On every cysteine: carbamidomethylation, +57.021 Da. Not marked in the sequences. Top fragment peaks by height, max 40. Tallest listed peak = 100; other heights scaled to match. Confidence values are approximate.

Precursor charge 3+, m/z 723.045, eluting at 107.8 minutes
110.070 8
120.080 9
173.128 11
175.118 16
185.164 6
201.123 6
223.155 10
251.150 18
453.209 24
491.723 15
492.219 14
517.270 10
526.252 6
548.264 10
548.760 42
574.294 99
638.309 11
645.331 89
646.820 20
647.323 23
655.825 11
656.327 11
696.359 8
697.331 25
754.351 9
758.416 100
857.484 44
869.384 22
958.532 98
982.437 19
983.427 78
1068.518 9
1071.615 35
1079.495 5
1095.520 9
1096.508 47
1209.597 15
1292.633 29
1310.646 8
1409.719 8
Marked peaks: 175.118 is y1 +R, 517.270 is y4 +NVE, 574.294 is y5 +G, 645.331 is y6 +A, 758.416 is y7 +I, 857.484 is y8 +V, 958.532 is y9 +T, 1071.615 is y10 +L, 251.150 is b2 +HL, 453.209 is b4 +SD, 697.331 is b6 +PF, 754.351 is b7 +G, 869.384 is b8 +N[Deamidated], 983.427 is b9 +N, 492.219 is b9^2, 1096.508 is b10 +L, 548.760 is b10^2, 1209.597 is b11 +L, 1310.646 is b12 +T, 655.825 is b12^2, 1409.719 is b13 +V, 1079.495 is b10-NH3, 1292.633 is b12-H2O, 646.820 is b12-H2O^2, 696.359 is b13-H2O^2, 223.155 is a2, 1068.518 is a10, 173.128 is internal LS-CO, 201.123 is internal LS, 110.070 is imm(H), 120.080 is imm(F), 647.323 is b12-H2O^2 13C, 656.327 is b12^2 13C
Putative IDs:
1. HLSDPFGN[Deamidated]NLLTVIAGNVER | good, 95%
Mods: deamidation on N8 | Bond coverage: 14 of 19 | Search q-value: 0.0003 | Protein match: Chlorophyll a-b binding protein, chloroplastic (KIW84_013191, A0A9D5GXR9) | Neutral mass: 2166.113 Da

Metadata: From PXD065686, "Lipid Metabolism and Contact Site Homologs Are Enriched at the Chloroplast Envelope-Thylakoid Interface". Taxonomy: Lathyrus oleraceus. Sample details: material: chloroplast membrane fraction; extract: sucrose gradient membrane fraction, in-gel tryptic digest. Digestion of the proteins employed trypsin. The instrument in this experiment was Orbitrap Eclipse.